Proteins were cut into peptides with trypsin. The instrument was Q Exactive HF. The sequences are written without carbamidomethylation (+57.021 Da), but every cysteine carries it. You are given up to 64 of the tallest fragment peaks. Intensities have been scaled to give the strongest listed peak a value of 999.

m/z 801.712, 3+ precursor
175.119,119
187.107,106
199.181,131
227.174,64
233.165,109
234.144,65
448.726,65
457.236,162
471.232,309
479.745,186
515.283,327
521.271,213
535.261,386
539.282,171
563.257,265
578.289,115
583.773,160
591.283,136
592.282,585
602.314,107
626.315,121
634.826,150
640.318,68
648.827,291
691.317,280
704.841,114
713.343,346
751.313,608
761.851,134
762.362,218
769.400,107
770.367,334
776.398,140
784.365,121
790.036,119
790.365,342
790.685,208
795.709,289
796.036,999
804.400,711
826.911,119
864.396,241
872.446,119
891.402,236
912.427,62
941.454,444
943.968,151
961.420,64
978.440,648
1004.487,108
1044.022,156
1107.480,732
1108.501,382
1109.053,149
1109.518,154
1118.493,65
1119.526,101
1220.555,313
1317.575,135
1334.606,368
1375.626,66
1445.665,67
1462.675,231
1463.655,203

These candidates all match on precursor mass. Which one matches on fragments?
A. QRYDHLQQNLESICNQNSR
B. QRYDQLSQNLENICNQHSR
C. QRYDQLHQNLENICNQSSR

C.

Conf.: firm
Assignments:
796.036,precursor-NH3 3+
1107.480,y9
804.400,b6
978.440,y8
751.313,y6
592.282,b9 2+
941.454,b7
535.261,b8 2+
1334.606,y11
713.343,b11 2+
770.367,b12 2+
1220.555,y10
471.232,b7 2+
648.827,b10 2+
795.709,precursor-H2O 3+
691.317,b5
563.257,b4
864.396,y7
1462.675,y12
583.773,b9-NH3 2+
776.398,a6
591.283,y5
1317.575,y11-NH3
761.851,b12-NH3 2+
826.911,b13 2+
175.119,y1
704.841,b11-NH3 2+
640.318,b10-NH3 2+
961.420,y8-NH3
912.427,y15-NH3 2+